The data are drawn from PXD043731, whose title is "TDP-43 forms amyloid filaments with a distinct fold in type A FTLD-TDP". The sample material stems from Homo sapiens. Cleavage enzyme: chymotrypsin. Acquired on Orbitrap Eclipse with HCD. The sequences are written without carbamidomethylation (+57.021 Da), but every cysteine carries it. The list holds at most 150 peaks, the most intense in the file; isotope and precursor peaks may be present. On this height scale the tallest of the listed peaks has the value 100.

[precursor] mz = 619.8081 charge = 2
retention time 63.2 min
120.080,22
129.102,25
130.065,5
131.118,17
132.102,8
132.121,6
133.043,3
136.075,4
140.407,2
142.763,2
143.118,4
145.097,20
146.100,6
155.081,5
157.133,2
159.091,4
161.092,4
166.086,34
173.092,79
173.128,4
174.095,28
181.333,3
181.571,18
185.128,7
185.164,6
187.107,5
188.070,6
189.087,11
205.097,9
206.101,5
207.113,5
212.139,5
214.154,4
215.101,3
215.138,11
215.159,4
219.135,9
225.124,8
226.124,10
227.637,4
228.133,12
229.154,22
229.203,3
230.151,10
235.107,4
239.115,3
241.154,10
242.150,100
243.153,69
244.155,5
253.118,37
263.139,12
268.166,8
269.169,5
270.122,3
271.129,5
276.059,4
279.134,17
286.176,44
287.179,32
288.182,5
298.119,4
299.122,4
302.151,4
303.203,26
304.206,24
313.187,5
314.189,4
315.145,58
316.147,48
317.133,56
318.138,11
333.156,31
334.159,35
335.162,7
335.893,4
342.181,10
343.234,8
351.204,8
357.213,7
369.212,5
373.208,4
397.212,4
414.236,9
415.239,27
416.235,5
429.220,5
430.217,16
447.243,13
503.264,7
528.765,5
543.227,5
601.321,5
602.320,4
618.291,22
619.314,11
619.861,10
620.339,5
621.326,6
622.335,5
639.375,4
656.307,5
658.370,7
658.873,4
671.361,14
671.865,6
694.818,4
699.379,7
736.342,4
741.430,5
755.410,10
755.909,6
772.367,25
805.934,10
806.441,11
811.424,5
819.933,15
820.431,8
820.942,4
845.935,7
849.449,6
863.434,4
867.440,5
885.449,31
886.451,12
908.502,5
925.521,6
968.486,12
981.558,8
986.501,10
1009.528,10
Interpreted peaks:
- imm(F), 120.080
- imm(C(cam)), 133.043
- y1, 166.086
- b2-18, 212.139
- b2, 230.151
- y2-18, 235.107
- y2, 253.118
- b3, 343.234
- b4, 503.264
- b7, 772.367
- b8-18, 867.440
- b8, 885.449
- b8 13C, 886.451
- b9-18, 968.486
- b9, 986.501
Sequence: TKICDPGLTSF
Reliability: 99%
PTMs: only the fixed ones
Elemental formula: C54H87N13O18S
Calculated monoisotopic mass: 1237.6013 Da
Precursor mass error: +0.3 ppm
Share of listed intensity explained: 14%
Cleavages seen: 7 of 10
From protein: Calcium/calmodulin-dependent protein kinase type II subunit gamma (CAMK2G, Q13555)
Location: 450-460
Organism: Homo sapiens
Order not fixed by the main ion series: T1-K2, D5-G7